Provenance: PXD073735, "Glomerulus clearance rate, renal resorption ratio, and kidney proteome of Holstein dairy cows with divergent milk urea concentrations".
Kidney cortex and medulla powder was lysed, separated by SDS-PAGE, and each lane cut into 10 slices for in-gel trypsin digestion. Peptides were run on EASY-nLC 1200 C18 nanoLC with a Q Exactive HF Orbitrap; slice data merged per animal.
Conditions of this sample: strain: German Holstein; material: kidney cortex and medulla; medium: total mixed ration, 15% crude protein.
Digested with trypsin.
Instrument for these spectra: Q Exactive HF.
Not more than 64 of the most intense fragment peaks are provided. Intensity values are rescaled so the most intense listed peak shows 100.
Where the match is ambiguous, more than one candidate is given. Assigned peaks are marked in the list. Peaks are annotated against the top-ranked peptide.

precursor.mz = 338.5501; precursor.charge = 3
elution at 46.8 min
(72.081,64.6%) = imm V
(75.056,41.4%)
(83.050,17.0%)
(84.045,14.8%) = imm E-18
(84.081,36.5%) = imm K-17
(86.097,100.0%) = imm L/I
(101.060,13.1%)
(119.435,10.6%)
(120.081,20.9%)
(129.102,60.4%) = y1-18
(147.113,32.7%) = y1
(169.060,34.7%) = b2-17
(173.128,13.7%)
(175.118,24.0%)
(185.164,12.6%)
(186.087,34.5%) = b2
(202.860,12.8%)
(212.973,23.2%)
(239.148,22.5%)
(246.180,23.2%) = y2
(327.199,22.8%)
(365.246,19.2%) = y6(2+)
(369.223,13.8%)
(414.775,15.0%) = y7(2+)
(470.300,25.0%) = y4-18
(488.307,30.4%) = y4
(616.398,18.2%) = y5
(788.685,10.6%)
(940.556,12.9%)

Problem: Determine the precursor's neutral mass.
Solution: 1012.628 Da, where the mass equals 3 times (m/z − 1.00728).

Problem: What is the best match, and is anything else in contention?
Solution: GQVLKLEVK
Reliability: 0.99
Next best: none close

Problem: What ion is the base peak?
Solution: m/z 86.097 = imm L/I; the immonium ion of leucine or isoleucine.

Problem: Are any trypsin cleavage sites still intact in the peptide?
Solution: Yes: after K5 (1 in all).

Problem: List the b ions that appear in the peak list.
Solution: b2.

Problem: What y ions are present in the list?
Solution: y1, y2, y4, y5, y6 and y7.